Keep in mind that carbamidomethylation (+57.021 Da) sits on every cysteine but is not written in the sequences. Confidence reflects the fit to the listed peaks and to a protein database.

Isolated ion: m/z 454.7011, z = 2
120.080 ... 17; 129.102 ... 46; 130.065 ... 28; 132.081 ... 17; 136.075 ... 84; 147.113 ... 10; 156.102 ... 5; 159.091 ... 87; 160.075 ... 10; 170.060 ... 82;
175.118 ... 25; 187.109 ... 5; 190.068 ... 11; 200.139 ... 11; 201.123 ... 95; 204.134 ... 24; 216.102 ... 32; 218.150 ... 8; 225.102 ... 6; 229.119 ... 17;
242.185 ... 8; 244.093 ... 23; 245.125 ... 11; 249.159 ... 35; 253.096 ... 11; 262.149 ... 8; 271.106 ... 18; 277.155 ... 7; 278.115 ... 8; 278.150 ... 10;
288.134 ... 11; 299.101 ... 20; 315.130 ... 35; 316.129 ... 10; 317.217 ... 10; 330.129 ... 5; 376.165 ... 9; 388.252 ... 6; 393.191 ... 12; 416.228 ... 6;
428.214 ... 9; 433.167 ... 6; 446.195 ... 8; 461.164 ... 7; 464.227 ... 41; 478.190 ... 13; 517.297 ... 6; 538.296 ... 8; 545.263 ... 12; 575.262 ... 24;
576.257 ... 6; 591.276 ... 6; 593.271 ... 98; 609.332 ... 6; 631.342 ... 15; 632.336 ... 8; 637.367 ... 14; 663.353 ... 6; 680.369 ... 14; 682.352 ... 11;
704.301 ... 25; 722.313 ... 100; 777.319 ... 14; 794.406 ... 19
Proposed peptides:
- WEEAMSR	0.99
PTMs: none
Formula: C38H57N11O13S
Calculated mass: 907.3858 Da
Matched intensity: 34%
Bonds covered: 6 of 6
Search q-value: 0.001
Protein: Extracellular matrix protein 1 (ECM1, Q16610)
Neutral mass: 907.388 Da
Order taken from the database: none
Fragment ions:
120.080 ... 17 ?; 129.102 ... 46 ?; 130.065 ... 28 ?; 132.081 ... 17 ?; 136.075 ... 84 ?; 147.113 ... 10 ?; 156.102 ... 5 ?; 159.091 ... 87 imm(W); 160.075 ... 10 ?; 170.060 ... 82 ?;
175.118 ... 25 y1; 187.109 ... 5 ?; 190.068 ... 11 ?; 200.139 ... 11 ?; 201.123 ... 95 ?; 204.134 ... 24 ?; 216.102 ... 32 ?; 218.150 ... 8 ?; 225.102 ... 6 ?; 229.119 ... 17 ?;
242.185 ... 8 ?; 244.093 ... 23 ?; 245.125 ... 11 y2-NH3; 249.159 ... 35 ?; 253.096 ... 11 ?; 262.149 ... 8 y2; 271.106 ... 18 ?; 277.155 ... 7 ?; 278.115 ... 8 ?; 278.150 ... 10 ?;
288.134 ... 11 a2; 299.101 ... 20 ?; 315.130 ... 35 ?; 316.129 ... 10 b2; 317.217 ... 10 ?; 330.129 ... 5 internal-EEA; 376.165 ... 9 y3-NH3; 388.252 ... 6 ?; 393.191 ... 12 y3; 416.228 ... 6 ?;
428.214 ... 9 ?; 433.167 ... 6 ?; 446.195 ... 8 ?; 461.164 ... 7 ?; 464.227 ... 41 y4; 478.190 ... 13 ?; 517.297 ... 6 ?; 538.296 ... 8 ?; 545.263 ... 12 ?; 575.262 ... 24 y5-H2O;
576.257 ... 6 ?; 591.276 ... 6 ?; 593.271 ... 98 y5; 609.332 ... 6 ?; 631.342 ... 15 ?; 632.336 ... 8 ?; 637.367 ... 14 ?; 663.353 ... 6 ?; 680.369 ... 14 ?; 682.352 ... 11 ?;
704.301 ... 25 y6-H2O; 722.313 ... 100 y6; 777.319 ... 14 ?; 794.406 ... 19 ?

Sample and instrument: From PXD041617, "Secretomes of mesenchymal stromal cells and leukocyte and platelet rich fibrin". The sample was prepared from Homo sapiens. Peptides were produced with trypsin as the protease. Setup: LTQ Orbitrap Elite, HCD.